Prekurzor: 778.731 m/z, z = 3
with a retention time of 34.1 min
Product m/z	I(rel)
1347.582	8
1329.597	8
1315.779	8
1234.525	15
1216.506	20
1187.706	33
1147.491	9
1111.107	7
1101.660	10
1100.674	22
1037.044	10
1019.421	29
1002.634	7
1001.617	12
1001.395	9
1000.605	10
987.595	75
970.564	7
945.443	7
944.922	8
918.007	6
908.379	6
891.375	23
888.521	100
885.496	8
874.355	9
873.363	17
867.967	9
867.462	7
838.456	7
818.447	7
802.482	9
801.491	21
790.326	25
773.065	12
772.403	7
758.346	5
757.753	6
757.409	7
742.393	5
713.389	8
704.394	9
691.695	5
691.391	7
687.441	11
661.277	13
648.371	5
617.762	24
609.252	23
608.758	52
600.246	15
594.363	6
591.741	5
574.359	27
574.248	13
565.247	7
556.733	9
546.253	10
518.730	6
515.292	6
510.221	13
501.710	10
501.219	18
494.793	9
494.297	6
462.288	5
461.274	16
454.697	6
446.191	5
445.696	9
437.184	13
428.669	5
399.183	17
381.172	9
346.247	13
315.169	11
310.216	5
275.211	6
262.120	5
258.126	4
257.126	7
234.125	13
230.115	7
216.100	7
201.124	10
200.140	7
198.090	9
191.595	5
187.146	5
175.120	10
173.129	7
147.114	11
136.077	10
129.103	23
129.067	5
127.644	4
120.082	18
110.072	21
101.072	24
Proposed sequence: NFHFDETQQSLVSNILDAKK, 0.99
Formula: C103H160N28O34; Matched intensity: 76%; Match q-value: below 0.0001; Neutral mass: 2333.171 Da
What each peak is:
101.07	immonium Q
110.07	immonium H
120.08	immonium F
129.10	y1-18
147.11	y1
173.13	int(SL-28)
198.09	int(QS-18)
200.14	int(AK)
201.12	int(SL)
216.10	int(QS)
230.12	int(TQ)
234.13	a2
257.13	int(QQ)
262.12	b2
275.21	y2
315.17	int(SNI)
346.25	y3
381.17	b3-18
399.18	b3
437.18	b7-18(2+)
446.19	b7(2+)
461.27	y4
494.30	y9(2+)
501.22	b8-18(2+)
501.71	b8-17(2+)
510.22	b8(2+)
546.25	b4
565.25	b9-18(2+)
574.25	b9(2+)
574.36	y5
594.36	y11(2+)
608.76	b10-18(2+)
609.25	b10-17(2+)
617.76	b10(2+)
661.28	b5
687.44	y6
691.70	y18(3+)
758.35	b13-18(2+)
773.07	p-17(3+)
790.33	b6
801.49	y7
873.36	b7-18
874.36	b7-17
888.52	y8
891.38	b7
970.56	y9-17
987.60	y9
1019.42	b8
1037.04	y18(2+)
1100.67	y10
1147.49	b9
1187.71	y11
1216.51	b10-18
1234.53	b10
1315.78	y12
1329.60	b11-18
1347.58	b11

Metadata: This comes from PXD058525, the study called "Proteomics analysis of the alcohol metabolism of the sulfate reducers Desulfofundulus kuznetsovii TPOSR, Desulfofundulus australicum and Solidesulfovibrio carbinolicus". Experimental condition: material: cells; genotype: wild type; treatment: electron donor: methanol; dose: 20 mM; medium: sulfate basal medium with cobalt and vitamin B12; time: mid-exponential phase. The peptides come from proteins digested with trypsin. Instrument and fragmentation method: Orbitrap Exploris 480, HCD.